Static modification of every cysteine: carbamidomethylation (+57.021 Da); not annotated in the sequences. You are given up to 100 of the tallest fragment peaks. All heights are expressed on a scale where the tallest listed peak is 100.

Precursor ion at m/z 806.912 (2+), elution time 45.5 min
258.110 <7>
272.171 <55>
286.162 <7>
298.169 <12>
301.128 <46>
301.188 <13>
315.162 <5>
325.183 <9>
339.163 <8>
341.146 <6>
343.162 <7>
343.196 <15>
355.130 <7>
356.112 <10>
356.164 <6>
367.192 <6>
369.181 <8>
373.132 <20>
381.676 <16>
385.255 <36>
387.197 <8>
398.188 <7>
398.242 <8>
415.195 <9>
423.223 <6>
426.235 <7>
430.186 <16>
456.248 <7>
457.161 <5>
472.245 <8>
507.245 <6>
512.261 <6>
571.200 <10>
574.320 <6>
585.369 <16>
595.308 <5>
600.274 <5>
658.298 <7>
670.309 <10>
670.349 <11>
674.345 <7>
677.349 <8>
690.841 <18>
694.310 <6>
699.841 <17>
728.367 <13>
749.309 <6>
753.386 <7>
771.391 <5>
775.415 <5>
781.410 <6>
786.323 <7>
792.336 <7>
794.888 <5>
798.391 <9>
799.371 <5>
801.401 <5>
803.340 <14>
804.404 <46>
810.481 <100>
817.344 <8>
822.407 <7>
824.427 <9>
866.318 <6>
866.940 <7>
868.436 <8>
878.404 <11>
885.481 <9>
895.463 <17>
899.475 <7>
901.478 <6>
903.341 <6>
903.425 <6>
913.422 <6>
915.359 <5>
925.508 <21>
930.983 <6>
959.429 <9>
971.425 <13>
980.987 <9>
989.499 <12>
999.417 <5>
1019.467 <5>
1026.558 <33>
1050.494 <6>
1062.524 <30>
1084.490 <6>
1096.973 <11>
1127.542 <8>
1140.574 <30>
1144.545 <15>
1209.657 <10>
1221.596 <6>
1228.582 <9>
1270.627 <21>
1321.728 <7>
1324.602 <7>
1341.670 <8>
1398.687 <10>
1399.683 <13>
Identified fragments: 272.171 = y2, 325.183 = b3-H2O, 341.146 = int(DPQ), 343.196 = b3, 373.132 = int(QED), 385.255 = y3, 426.235 = int(PQSL), 472.245 = b4, 585.369 = y5, 670.309 = b6-H2O, 690.841 = y12-H2O^2, 699.841 = y12^2, 786.323 = b7-NH3, 798.391 = precursor-NH3^2, 803.340 = b7, 810.481 = y7, 925.508 = y8, 1026.558 = y9, 1228.582 = b11, 1270.627 = y11, 1398.687 = y12, 1399.683 = y12+i
Top candidate: TIQEDTDPQSLIPR
Assignment confidence: 0.99
Modifications: none | Chemical formula: C68H113N19O26 | Monoisotopic mass: 1611.8104 Da | Share of listed intensity explained: 38% | Cleavages seen: 9 of 13 | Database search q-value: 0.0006 | Measured neutral mass: 1611.809 Da | Cleavage: one end was not made by the enzyme | Residues the ladder does not order: T1-I2, P8-Q9, S10-L11, P13-R14

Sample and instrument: Sample organism: Arabidopsis thaliana. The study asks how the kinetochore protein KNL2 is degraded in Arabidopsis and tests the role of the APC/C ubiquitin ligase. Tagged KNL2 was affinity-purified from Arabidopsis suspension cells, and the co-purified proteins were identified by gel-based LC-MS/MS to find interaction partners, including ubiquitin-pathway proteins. Sample conditions: extract: IgG bead affinity purification, in-gel tryptic digest. The sample was digested using trypsin. The measurements were made on maXis.